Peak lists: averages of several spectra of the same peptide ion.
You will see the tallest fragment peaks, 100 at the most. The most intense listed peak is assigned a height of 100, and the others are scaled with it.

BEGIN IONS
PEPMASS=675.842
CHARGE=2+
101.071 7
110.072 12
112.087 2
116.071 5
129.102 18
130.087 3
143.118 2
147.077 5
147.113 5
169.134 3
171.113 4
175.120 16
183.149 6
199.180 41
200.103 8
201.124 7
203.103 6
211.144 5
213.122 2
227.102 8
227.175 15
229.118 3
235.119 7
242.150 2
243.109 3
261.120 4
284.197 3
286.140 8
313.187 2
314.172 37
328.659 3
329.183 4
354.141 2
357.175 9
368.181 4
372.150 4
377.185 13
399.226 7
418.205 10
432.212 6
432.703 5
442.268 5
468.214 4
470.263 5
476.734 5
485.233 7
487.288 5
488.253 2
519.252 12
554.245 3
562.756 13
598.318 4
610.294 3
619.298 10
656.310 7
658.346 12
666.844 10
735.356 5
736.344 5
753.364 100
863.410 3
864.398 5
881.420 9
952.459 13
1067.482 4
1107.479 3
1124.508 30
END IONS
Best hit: LLGDAQPHTGGER
Estimated probability: 0.99
Could also be: none
Mods: none | Calculated monoisotopic mass: 1349.6688 Da | Bond coverage: 10 of 12 | Protein: ATP-dependent RNA helicase DeaD (deaD, P0A9P6) | Species: Escherichia coli
Interpreted peaks: [(101.071, "Imm-Q"), (110.072, "Imm-H"), (112.087, "Imm-R-NH3"), (143.118, "internal LG-CO"), (171.113, "internal LG"), (175.120, "y1"), (199.180, "a2"), (200.103, "internal AQ"), (227.175, "b2"), (235.119, "internal PH"), (284.197, "b3"), (286.140, "internal LGD"), (328.659, "y6²⁺"), (357.175, "internal LGDA"), (368.181, "y7-H2O²⁺"), (372.150, "internal GDAQ"), (377.185, "y7²⁺"), (399.226, "b4"), (418.205, "y4"), (432.212, "y8-H2O²⁺"), (432.703, "y8-NH3²⁺"), (442.268, "a5"), (470.263, "b5"), (476.734, "y9²⁺"), (519.252, "y5"), (554.245, "y11-NH3²⁺"), (562.756, "y11²⁺"), (598.318, "b6"), (610.294, "y12-H2O²⁺"), (619.298, "y12²⁺"), (656.310, "y6"), (735.356, "y7-H2O"), (736.344, "y7-NH3"), (753.364, "y7"), (863.410, "y8-H2O"), (864.398, "y8-NH3"), (881.420, "y8"), (952.459, "y9"), (1067.482, "y10"), (1107.479, "y11-NH3"), (1124.508, "y11")]

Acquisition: This one is from Escherichia coli. Tandem mass spectra were obtained by HCD.